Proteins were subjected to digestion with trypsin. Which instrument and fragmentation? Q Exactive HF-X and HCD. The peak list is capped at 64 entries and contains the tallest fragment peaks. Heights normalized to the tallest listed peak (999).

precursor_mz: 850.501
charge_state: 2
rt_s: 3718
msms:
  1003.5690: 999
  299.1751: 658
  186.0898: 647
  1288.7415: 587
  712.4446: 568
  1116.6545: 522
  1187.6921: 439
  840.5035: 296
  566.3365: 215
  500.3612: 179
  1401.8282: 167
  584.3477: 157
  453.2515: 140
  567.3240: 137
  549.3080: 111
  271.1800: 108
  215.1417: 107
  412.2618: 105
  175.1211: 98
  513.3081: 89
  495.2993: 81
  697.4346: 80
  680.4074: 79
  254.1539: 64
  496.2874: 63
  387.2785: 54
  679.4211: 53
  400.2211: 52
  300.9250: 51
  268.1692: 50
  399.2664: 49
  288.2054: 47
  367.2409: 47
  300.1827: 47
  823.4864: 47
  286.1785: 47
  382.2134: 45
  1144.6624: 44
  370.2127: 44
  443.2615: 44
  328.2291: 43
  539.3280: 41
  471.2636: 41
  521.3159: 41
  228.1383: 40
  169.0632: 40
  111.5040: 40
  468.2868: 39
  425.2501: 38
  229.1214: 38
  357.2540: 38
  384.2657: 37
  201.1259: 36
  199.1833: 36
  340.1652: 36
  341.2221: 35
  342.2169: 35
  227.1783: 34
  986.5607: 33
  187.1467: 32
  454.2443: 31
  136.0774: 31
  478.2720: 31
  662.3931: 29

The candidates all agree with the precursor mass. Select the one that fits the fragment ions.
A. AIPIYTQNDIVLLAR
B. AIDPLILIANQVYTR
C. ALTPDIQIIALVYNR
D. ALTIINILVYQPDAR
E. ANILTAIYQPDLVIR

E
How many b and y ions does each candidate match? 2 for A, 1 for B, 2 for C, 3 for D and 17 for E.

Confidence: 99%
Peak assignments: 175.1211 y1, 288.2054 y2, 387.2785 y3, 500.3612 y4, 712.4446 y6, 840.5035 y7, 1003.5690 y8, 1116.6545 y9, 1187.6921 y10, 1288.7415 y11, 1401.8282 y12, 186.0898 b2, 299.1751 b3, 412.2618 b4, 513.3081 b5, 584.3477 b6, 697.4346 b7, 169.0632 b2-NH3, 495.2993 b5-H2O, 496.2874 b5-NH3, 566.3365 b6-H2O, 567.3240 b6-NH3, 679.4211 b7-H2O, 680.4074 b7-NH3, 271.1800 a3, 384.2657 a4, 187.1467 LT-CO internal, 199.1833 IL-CO internal, 201.1259 DL-CO internal, 215.1417 LT internal, 227.1783 IL internal, 228.1383 NI internal, 229.1214 DL internal, 268.1692 LTA-H2O internal, 286.1785 LTA internal, 328.2291 ILT internal, 341.2221 NIL internal, 399.2664 ILTA internal, 136.0774 Imm-Y